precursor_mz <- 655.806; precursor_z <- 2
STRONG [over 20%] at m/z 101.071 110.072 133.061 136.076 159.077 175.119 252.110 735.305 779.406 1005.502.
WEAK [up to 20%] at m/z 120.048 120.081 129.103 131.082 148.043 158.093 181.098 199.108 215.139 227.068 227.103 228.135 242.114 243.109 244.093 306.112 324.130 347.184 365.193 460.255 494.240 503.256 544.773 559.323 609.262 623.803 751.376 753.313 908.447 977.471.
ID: unknown
Precursor neutral mass: 1309.597 Da

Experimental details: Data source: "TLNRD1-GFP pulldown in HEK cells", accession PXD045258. The sample comes from Homo sapiens. Experimental condition: strain: HEK293T; material: cell lysate; genotype: transient expression of GFP; treatment: GFP bait (control); medium: DMEM with 10% fetal bovine serum; extract: GFP-Trap pulldown. Proteolysis was carried out with trypsin. Fragment spectra were generated by HCD and measured on Orbitrap Fusion Lumos.